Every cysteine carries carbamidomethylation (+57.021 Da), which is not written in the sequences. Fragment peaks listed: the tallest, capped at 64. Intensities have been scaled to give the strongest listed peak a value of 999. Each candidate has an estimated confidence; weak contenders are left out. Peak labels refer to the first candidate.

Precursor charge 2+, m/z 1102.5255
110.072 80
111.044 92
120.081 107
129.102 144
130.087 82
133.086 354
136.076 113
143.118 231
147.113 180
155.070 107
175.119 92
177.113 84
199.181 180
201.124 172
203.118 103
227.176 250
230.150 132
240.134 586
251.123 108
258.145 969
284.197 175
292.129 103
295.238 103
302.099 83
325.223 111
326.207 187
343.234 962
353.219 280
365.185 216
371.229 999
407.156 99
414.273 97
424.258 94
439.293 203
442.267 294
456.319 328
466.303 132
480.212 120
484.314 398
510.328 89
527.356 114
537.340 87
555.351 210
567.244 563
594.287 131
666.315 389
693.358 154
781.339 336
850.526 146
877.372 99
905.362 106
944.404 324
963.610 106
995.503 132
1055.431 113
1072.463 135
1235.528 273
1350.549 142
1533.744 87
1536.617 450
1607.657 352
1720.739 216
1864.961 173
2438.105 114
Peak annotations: 147.11: y1+ +K; 365.19: y3+ +SM; 480.21: y4+ +D; 567.24: y5+ +S; 666.32: y6+ +V; 781.34: y7+ +D; 944.40: y8+ +Y; 1072.46: y9+ +Q; 1235.53: y10+ +Y; 1350.55: y11+ +D; 1536.62: y13+ +GE; 1607.66: y14+ +A; 1720.74: y15+ +L; 201.12: b2+ +LS; 258.15: b3+ +G; 371.23: b4+ +I; 484.31: b5+ +I; 129.10: y1-H2O+; 130.09: y1-NH3+; 1055.43: y9-NH3+; 240.13: b3-H2O+; 353.22: b4-H2O+; 466.30: b5-H2O+; 230.15: a3+; 343.23: a4+; 456.32: a5+; 199.18: internal II-CO; 227.18: internal II; 284.20: internal GII; 292.13: internal YQ; 302.10: internal GED; 407.16: internal DYQ; 136.08: Y immonium
Best candidate: LSGIILAGEDYQYDVSDSMK - 0.99
Monoisotopic mass: 2203.0355 Da; Share of listed intensity explained: 70%; Protein match: GTPase-GDP dissociation stimulator vimar (LOC118282475, A0A2H1VCX0); Protein positions: 30-49

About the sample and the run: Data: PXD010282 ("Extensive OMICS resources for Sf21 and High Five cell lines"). The study covers Spodoptera frugiperda and Trichoplusia ni. The peptides result from digestion with trypsin. The software merged each recognised isotope cluster into one peak at charge 1.